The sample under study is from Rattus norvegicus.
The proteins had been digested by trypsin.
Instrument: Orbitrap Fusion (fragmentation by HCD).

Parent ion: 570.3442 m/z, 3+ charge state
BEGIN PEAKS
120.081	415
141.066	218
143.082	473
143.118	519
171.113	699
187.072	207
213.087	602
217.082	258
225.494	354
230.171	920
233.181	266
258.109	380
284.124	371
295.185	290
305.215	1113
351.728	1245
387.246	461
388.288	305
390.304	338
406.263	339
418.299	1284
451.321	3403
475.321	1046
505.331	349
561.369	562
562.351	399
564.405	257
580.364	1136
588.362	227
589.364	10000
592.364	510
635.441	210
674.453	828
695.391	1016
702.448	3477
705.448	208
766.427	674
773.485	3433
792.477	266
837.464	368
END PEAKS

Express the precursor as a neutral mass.
1708.011 Da. Working: subtract the proton mass 1.00728 from the m/z, then multiply by 3.

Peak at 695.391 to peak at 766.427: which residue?
The spacing of 71.036 matches alanine (A), whose residue mass is 71.037.

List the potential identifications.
{"(tmtpro)-LGNLAVAADEK(tmtpro)": 0.99}

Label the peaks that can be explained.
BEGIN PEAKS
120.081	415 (unknown)
141.066	218 (unknown)
143.082	473 (AA internal)
143.118	519 (AV-CO internal)
171.113	699 (AV internal)
187.072	207 (AD internal)
213.087	602 (unknown)
217.082	258 (unknown)
225.494	354 (unknown)
230.171	920 (unknown)
233.181	266 (unknown)
258.109	380 (AAD internal)
284.124	371 (unknown)
295.185	290 (unknown)
305.215	1113 (tag ion)
351.728	1245 (unknown)
387.246	461 (unknown)
388.288	305 (unknown)
390.304	338 (a1)
406.263	339 (unknown)
418.299	1284 (b1)
451.321	3403 (y1)
475.321	1046 (b2)
505.331	349 (unknown)
561.369	562 (a3)
562.351	399 (y2-H2O)
564.405	257 (unknown)
580.364	1136 (y2)
588.362	227 (unknown)
589.364	10000 (b3)
592.364	510 (unknown)
635.441	210 (unknown)
674.453	828 (a4)
695.391	1016 (y3)
702.448	3477 (b4)
705.448	208 (unknown)
766.427	674 (y4)
773.485	3433 (b5)
792.477	266 (unknown)
837.464	368 (y5)
END PEAKS

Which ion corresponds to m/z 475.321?
m/z: 475.321 | Ion: b2 | Description: the first 2 residues (LG), charge 1+